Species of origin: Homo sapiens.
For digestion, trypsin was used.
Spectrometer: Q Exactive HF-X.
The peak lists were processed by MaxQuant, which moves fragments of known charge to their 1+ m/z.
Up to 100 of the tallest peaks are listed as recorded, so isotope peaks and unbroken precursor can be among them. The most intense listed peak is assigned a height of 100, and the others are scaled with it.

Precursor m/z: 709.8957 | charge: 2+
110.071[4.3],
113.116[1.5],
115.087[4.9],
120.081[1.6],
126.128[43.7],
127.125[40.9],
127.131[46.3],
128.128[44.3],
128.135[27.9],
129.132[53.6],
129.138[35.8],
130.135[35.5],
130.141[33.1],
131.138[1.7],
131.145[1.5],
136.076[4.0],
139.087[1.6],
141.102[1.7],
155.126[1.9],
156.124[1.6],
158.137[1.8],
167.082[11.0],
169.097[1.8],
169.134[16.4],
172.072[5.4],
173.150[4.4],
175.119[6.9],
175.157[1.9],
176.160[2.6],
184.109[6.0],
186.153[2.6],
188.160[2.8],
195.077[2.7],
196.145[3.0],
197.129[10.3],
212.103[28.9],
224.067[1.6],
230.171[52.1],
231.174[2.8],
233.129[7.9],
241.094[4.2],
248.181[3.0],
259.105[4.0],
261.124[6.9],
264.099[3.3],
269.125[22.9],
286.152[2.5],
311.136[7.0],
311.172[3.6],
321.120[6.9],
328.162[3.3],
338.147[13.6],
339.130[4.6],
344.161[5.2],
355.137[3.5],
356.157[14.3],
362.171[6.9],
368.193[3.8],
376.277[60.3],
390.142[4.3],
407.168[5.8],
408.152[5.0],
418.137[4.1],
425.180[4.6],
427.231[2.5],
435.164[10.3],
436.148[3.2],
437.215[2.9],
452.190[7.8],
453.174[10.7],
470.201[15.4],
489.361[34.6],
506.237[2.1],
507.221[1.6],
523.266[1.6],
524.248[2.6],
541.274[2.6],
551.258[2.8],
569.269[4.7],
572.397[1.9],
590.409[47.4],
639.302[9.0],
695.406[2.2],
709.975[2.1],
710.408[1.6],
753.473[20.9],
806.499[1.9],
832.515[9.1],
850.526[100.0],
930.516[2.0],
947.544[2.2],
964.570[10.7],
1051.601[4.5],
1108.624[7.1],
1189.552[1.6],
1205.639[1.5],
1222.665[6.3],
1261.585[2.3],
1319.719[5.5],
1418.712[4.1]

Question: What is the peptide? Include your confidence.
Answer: VPNGSNPYTLK(+229.16)
Match probability: 0.99
Not ruled out: nothing close

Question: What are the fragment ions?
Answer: {"126.128": "tag reporter", "127.125": "tag reporter", "127.131": "tag reporter", "128.128": "tag reporter", "128.135": "tag reporter", "129.132": "tag reporter", "129.138": "tag reporter", "130.135": "tag reporter", "130.141": "tag reporter", "131.138": "tag reporter", "131.145": "tag reporter", "136.076": "immonium Y", "169.134": "a2+", "172.072": "int NG", "184.109": "int PN-CO", "197.129": "b2+", "212.103": "int PN", "230.171": "whole tag", "231.174": "whole tag 13C", "233.129": "int PY-CO", "241.094": "int NGS-H2O", "259.105": "int NGS", "261.124": "int PY", "269.125": "int PNG", "311.172": "b3+", "344.161": "int PYT-H2O", "356.157": "int PNGS", "362.171": "int PYT", "368.193": "b4+", "376.277": "y1+", "437.215": "b5-H2O+", "470.201": "int PNGSN", "489.361": "y2+", "541.274": "a6+", "551.258": "b6-H2O+", "569.269": "b6+", "572.397": "y3-H2O+", "590.409": "y3+", "753.473": "y4+", "832.515": "y5-H2O+", "850.526": "y5+", "947.544": "y6-NH3+", "964.570": "y6+", "1051.601": "y7+", "1108.624": "y8+", "1205.639": "y9-NH3+", "1222.665": "y9+", "1319.719": "y10+"}

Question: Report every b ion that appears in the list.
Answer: b2, b3, b4 and b6.